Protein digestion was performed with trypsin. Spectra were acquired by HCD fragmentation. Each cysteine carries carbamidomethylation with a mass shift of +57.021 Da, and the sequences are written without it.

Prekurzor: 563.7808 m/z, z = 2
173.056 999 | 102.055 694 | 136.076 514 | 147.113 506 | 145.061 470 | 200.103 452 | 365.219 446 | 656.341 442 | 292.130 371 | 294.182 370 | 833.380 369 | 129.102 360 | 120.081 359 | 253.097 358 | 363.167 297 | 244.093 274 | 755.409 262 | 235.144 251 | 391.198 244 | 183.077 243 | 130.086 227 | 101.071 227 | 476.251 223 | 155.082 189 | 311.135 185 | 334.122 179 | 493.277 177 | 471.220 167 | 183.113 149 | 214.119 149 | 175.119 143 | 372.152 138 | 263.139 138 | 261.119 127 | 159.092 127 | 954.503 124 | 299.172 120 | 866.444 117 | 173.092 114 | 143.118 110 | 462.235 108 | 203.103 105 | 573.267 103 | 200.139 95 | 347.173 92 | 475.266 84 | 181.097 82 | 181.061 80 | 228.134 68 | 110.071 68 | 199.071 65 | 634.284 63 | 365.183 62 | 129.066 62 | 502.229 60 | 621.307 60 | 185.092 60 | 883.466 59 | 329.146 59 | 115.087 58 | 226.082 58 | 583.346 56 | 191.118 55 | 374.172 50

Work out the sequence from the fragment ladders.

Neutral mass 1125.547 Da (precursor m/z 563.7808, 2+).

Start at 19.018 (water plus a proton) and follow the y series from the C-terminus:
y1 147.113: +128.095 = K
y2 294.182: +147.069 = F
y3 365.219: +71.037 = A
y4 493.277: +128.058 = Q
y5 656.341: +163.064 = Y
y6 755.409: +99.068 = V
y7 883.466: +128.057 = Q
y8 954.503: +71.037 = A
MH+ minus the last y ion: 172.05 = possibly D + G

Reading the b ions from the N-terminus, with a proton (1.007) as the start:
b(n) 173.056: +172.049 = possibly D + G
b(n) 244.093: +71.037 = A
b(n) 372.152: +128.059 = Q
b(n) 471.220: +99.068 = V
b(n) 634.284: +163.064 = Y
b(n) 833.380: +199.096 = possibly A + Q
Taking water and the last b ion from MH+ leaves 275.16 = possibly F + K

These steps get as far as [172.049 Da]AQVYQAFK, leaving the gaps open.

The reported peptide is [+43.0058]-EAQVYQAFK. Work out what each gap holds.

The gap of 172.049 is [+43.0058]-E, calculated 172.048.
Peptide mass: 1125.545 Da (calculated).

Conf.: near certain
Matched peaks: {"imm Q": 101.07, "imm E": 102.06, "imm F": 120.08, "y1-H2O": 129.10, "y1-NH3": 130.09, "imm Y": 136.08, "a1": 145.06, "y1": 147.11, "b1": 173.06, "int. AQ": 200.10, "int. QV-CO": 200.14, "b2-H2O": 226.08, "int. QV": 228.13, "int. VY-CO": 235.14, "b2": 244.09, "int. VY": 263.14, "int. YQ": 292.13, "y2": 294.18, "int. AQV": 299.17, "int. QAF": 347.17, "int. YQA": 363.17, "y3": 365.22, "b3": 372.15, "int. QVY": 391.20, "int. AQVY": 462.24, "b4": 471.22, "y4-H2O": 475.27, "y4-NH3": 476.25, "y4": 493.28, "b5": 634.28, "y5": 656.34, "y6": 755.41, "b7": 833.38, "y7-NH3": 866.44, "y7": 883.47, "y8": 954.50}